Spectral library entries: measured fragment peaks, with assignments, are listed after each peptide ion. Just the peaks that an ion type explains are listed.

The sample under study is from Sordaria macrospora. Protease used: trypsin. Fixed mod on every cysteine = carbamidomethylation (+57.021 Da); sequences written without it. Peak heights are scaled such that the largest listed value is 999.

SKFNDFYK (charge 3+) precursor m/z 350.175
84.081	395	imm. K-NH3
87.056	17	imm. N
88.040	76	imm. D
120.081	999	imm. F
129.102	681	y1-H2O
130.086	206	y1-NH3
136.076	256	imm. Y
147.113	348	y1
198.123	40	b2-H2O
216.134	115	b2
262.118	28	FN internal
292.166	50	y2-H2O
293.150	28	y2-NH3
310.175	424	y2
345.191	49	b3-H2O
363.203	41	b3
377.144	46	FND internal
457.241	116	y3
460.220	25	b4-NH3
554.262	29	y4-H2O
572.271	43	y4
575.245	28	b5-NH3
592.270	71	b5
669.282	27	y5-NH3
Reliability: 99%

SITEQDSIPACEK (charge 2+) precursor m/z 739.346
147.113	18	y1
173.128	291	a2
201.124	141	b2
203.102	56	TE-CO internal
213.086	28	TE-H2O internal
231.097	95	TE internal
244.093	35	QD internal
258.144	28	y2-H2O
276.154	23	y2
284.161	58	b3-H2O
302.171	54	b3
329.129	51	PAC internal
359.157	39	TEQ internal
413.203	49	b4-H2O
436.186	85	y3
458.171	66	PACE internal
474.181	39	TEQD internal
507.220	41	y4
515.238	24	y9-H2O^2+
586.263	40	y5-H2O
604.276	999	y5
656.283	23	b6-H2O
717.354	68	y6
743.318	15	b7-H2O
804.390	139	y7
919.418	190	y8
1030.455	110	y9-NH3
1047.479	102	y9
1176.509	61	y10
1277.560	85	y11
Reliability: 99%

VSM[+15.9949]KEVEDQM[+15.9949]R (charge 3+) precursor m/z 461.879
102.055	116	imm. E
159.112	286	a2
175.119	202	y1
187.108	128	b2
386.214	241	y3-CH4SO
450.213	278	y3
492.214	113	SM[+15.9949]KE internal
493.746	118	y8-CH4SO^2+
501.242	260	y4-CH4SO
525.747	198	y8^2+
565.240	342	y4
591.286	194	b5
630.285	305	y5-CH4SO
694.283	379	y5
729.352	330	y6-CH4SO
793.352	359	y6
858.394	265	y7-CH4SO
904.378	114	y7-H2O
922.395	334	y7
1050.488	202	y8
1220.558	999	y10-CH4SO
1284.558	729	y10
Reliability: 99%

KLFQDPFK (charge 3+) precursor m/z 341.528
84.081	750	imm. K-NH3
86.097	294	imm. L/I
88.040	390	imm. D
101.072	169	imm. Q
101.108	101	a1
120.081	860	imm. F
129.103	975	y1-H2O
130.086	197	y1-NH3
147.113	414	y1
196.121	197	y3^2+
217.134	500	PF-CO internal
224.177	49	b2-H2O
225.159	56	b2-NH3
233.164	56	LF-CO internal
242.185	212	b2
245.128	288	PF internal
261.159	49	LF internal
276.135	119	FQ internal
276.169	113	y2-H2O
294.181	626	y2
372.229	59	b3-NH3
389.257	385	b3
391.234	999	y3
500.285	86	b4-NH3
506.261	54	y4
617.296	54	y5-NH3
632.339	49	b5
Reliability: 99%

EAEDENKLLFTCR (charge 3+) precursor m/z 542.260
120.081	236	imm. F
173.092	143	a2
175.119	115	y1
183.076	190	b2-H2O
201.087	55	b2
227.067	30	ED-H2O internal
243.145	99	NK internal
245.076	112	ED internal
312.119	46	b3-H2O
318.123	56	y2-NH3
335.148	86	y2
359.119	31	DEN internal
419.169	30	y3-NH3
427.144	75	b4-H2O
436.196	385	y3
556.190	57	b5-H2O
565.254	40	y4-H2O
566.243	49	y4-NH3
583.266	999	y4
696.349	562	y5
809.432	242	y6
911.411	167	b8-H2O
Reliability: 99%